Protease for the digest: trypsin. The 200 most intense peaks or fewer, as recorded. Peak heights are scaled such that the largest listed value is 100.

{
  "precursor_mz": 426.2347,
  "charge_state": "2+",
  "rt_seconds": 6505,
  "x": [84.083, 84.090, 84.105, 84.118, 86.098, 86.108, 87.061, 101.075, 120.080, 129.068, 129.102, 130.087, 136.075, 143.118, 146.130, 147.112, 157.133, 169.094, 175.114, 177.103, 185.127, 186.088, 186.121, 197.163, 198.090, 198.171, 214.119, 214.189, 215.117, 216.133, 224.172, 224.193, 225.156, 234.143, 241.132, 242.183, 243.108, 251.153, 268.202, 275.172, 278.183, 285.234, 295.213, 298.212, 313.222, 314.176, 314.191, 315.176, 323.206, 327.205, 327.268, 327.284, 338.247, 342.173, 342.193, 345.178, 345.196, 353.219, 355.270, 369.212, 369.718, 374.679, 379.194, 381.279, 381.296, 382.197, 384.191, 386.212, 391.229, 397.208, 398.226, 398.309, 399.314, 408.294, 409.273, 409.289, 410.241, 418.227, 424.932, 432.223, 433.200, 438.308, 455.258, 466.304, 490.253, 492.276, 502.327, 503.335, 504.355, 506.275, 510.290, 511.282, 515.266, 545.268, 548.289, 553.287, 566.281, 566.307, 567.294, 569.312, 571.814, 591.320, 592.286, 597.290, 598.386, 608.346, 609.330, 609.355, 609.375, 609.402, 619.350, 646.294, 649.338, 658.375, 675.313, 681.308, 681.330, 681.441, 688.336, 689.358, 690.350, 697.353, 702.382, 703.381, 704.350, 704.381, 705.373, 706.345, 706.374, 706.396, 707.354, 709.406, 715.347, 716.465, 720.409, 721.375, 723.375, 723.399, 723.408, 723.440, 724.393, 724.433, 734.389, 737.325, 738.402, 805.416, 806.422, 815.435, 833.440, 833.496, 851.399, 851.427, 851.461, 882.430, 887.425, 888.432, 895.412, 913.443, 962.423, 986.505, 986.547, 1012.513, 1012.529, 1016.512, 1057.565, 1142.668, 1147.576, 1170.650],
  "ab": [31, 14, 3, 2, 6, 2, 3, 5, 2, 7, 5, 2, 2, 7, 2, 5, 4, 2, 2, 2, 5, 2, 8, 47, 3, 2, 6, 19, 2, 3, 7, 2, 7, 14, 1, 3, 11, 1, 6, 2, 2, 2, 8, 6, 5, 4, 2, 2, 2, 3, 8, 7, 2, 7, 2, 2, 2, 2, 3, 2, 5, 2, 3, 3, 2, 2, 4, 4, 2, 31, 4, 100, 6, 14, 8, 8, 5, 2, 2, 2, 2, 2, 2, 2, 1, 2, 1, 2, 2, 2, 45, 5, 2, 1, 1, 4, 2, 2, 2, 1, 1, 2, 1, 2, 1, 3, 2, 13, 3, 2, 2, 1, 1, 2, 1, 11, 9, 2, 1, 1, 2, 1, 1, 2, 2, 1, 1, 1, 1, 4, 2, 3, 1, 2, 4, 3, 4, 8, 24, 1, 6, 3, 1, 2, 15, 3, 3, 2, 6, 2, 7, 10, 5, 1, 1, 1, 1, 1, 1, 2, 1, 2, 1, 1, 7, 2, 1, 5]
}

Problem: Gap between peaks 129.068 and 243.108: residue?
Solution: The residue mass of asparagine (N) is 114.043, which matches the gap of 114.040.

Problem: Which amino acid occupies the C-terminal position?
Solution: K = lysine.

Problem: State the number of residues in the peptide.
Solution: Peptide length = 8 residues.

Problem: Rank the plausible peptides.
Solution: GANVIYSK [strong]

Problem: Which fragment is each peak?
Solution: [(86.098, "immonium L/I"), (129.068, "b2"), (129.102, "y1-H2O"), (130.087, "y1-NH3"), (136.075, "immonium Y"), (147.112, "y1"), (215.117, "a3"), (216.133, "y2-H2O"), (234.143, "y2"), (243.108, "b3"), (342.173, "b4"), (379.194, "y3-H2O"), (397.208, "y3"), (455.258, "b5"), (492.276, "y4-H2O"), (510.290, "y4"), (609.355, "y5"), (688.336, "b7-NH3"), (706.374, "y6-NH3"), (723.399, "y6"), (851.461, "precursor")]

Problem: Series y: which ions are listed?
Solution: y1, y2, y3, y4, y5 and y6.

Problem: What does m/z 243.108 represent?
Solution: Assignment for m/z 243.108: b3, i.e. the first 3 residues (GAN), charge 1+.

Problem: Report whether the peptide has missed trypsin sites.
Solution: Count: 0.